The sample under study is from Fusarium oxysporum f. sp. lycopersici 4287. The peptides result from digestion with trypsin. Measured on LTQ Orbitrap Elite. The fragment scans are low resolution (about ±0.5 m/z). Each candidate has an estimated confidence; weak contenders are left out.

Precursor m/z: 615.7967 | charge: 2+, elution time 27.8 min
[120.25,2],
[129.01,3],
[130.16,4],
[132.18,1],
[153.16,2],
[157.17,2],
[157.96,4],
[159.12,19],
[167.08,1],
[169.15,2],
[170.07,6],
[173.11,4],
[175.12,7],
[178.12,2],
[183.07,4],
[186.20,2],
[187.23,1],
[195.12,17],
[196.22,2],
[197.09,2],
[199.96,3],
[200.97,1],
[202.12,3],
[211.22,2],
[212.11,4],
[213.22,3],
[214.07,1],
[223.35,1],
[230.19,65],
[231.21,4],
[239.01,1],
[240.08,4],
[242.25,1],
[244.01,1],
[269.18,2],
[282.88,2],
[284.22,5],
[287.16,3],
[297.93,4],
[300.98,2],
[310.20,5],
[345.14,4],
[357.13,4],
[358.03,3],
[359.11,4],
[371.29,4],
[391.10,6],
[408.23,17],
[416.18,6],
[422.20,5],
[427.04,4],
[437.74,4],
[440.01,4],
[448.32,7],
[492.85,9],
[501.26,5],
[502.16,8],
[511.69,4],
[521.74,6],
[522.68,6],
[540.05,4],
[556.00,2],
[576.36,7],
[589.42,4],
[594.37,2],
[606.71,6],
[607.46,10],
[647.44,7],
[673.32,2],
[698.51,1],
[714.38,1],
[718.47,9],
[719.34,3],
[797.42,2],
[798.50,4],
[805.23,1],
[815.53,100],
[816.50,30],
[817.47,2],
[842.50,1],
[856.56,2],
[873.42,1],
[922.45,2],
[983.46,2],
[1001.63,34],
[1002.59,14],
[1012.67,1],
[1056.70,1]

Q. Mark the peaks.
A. y1 = 175.12, y4 = 448.32, y5 = 576.36, y6 = 647.44, y7 = 718.47, y8 = 815.53, y8^2 = 408.23, y9 = 1001.63, b2 = 230.19, b3 = 416.18, y2-17 = 287.16, y8-17 = 798.50, y9-18 = 983.46, b2-18 = 212.11, a2 = 202.12, imm(W) = 159.12, y7 iso1 = 719.34, y8 iso1 = 816.50, y9 iso1 = 1002.59

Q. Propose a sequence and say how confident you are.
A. TQWPAAQGSER (very high, 99%)